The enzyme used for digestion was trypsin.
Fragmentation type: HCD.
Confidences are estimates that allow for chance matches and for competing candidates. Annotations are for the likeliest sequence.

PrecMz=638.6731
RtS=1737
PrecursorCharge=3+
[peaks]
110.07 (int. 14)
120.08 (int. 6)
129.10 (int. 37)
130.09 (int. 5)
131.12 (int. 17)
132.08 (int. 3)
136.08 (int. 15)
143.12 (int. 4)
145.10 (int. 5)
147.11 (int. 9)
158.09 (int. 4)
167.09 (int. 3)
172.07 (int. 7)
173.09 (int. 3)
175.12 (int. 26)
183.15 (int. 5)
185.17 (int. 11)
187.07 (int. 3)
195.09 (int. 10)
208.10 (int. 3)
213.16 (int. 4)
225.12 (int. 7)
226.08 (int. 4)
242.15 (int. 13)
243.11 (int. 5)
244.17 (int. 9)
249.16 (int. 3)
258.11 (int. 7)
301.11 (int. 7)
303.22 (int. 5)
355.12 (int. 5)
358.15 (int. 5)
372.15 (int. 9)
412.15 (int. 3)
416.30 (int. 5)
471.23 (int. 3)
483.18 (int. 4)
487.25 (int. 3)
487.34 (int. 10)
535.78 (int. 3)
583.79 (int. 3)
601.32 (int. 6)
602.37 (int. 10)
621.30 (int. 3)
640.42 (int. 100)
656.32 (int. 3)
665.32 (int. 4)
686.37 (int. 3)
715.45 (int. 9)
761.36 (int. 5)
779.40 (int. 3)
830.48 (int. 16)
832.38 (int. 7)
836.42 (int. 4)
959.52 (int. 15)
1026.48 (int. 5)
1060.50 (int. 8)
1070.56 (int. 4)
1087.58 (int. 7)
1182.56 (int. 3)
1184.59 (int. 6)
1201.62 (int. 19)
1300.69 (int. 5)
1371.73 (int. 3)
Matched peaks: 175.12 y1; 761.36 y6; 832.38 y7; 1026.48 y9; 1182.56 y11; 665.32 y12(2+); 158.09 y1-NH3; 656.32 y5-H2O; 110.07 imm(H); 120.08 imm(F)
Leading candidate: KVMLLFGVGHASENQQR 90%
Modified residues: none | Monoisotopic mass: 1912.9942 Da | Mass error: +1.7 ppm | Explained intensity: 14% | Cleavages seen: 6 of 16 | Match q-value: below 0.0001 | Measured neutral mass: 1912.997 Da | Residues whose order the peaks leave open: K1-L5, G7-V8, G9-H10, S12-Q16
Probable co-eluting peptide: IQNGEAVNQEDIDALKR/3 at m/z 638.33, with 242.15 b2; 303.22 y2; 416.30 y3; 487.34 y4; 715.45 y6; 830.48 y7; 959.52 y8; 1087.58 y9; 1201.62 y10; 1300.69 y11; 1371.73 y12